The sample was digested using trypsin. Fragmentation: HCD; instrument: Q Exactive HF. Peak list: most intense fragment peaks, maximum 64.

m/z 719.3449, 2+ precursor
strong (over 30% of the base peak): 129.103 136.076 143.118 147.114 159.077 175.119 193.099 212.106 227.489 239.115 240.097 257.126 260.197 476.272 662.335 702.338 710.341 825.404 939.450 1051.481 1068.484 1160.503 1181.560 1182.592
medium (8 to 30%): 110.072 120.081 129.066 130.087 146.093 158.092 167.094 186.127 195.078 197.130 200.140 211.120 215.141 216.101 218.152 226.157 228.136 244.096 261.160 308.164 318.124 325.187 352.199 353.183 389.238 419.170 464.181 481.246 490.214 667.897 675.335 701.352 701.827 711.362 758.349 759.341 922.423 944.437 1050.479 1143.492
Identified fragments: y1 at 147.114 | y2 at 260.197 | y3 at 389.238 | y4 at 476.272 | y5 at 662.335 | y6 at 825.404 | y7 at 939.450 | y8 at 1068.484 | y9 at 1181.560 | b2 at 257.126 | y1-H2O at 129.103 | y1-NH3 at 130.087 | y7-NH3 at 922.423 | y8-H2O at 1050.479 | b2-H2O at 239.115 | b2-NH3 at 240.097 | b3-H2O at 352.199 | b3-NH3 at 353.183 | b4-H2O at 481.246 | b6-H2O at 758.349 | b6-NH3 at 759.341 | b9-H2O at 1160.503 | precursor-H2O^2+ at 710.341 | int NYE[Carbamidomethyl] at 464.181 | imm. Y at 136.076 | y8-H2O iso1 at 1051.481
ID: QQIENYE[Carbamidomethyl]SELK 0.90
Modified residues: carbamidomethylation on E7
Calculated monoisotopic mass: 1436.6783 Da
Intensity explained: 57%
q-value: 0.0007